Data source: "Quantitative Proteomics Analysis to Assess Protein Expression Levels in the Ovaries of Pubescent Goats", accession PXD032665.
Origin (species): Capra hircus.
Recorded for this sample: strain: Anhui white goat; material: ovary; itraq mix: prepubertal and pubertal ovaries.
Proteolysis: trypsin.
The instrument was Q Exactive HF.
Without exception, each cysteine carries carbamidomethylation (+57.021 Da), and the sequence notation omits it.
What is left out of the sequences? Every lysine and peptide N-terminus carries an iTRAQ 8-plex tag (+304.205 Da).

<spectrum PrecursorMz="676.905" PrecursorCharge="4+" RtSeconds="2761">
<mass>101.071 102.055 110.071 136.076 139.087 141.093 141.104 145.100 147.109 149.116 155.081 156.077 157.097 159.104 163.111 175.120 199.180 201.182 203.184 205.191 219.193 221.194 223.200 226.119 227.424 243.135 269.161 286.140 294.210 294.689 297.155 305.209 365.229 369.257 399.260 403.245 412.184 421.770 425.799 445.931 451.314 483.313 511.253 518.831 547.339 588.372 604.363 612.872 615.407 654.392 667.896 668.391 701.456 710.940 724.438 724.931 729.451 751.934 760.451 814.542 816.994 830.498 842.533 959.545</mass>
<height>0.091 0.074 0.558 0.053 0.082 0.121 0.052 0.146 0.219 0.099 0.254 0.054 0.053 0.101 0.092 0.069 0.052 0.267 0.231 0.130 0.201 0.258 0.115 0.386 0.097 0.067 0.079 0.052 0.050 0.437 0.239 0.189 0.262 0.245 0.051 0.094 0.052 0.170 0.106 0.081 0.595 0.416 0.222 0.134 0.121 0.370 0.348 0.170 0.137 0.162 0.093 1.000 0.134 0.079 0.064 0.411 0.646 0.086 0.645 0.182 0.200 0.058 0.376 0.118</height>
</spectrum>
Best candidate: KLDAGNQLALIEELHK
Probability correct: 99%
PTMs: only the fixed ones; Monoisotopic mass: 2703.6051 Da; Share of listed intensity explained: 50%; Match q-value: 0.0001; Observed mass: 2703.591 Da; Residues the ladder does not order: none
Assignments: 451.314 (y(1)), 588.372 (y(2)), 294.689 (y(2)²⁺), 701.456 (y(3)), 830.498 (y(4)), 959.545 (y(5)), 369.257 (b(1)²⁺), 425.799 (b(2)²⁺), 483.313 (b(3)²⁺), 518.831 (b(4)²⁺), 547.339 (b(5)²⁺), 604.363 (b(6)²⁺), 668.391 (b(7)²⁺), 724.931 (b(8)²⁺), 760.451 (b(9)²⁺), 816.994 (b(10)²⁺), 751.934 (b(9)-NH3²⁺), 101.071 (Q immonium), 102.055 (E immonium), 110.071 (H immonium), 305.209 (cleaved tag)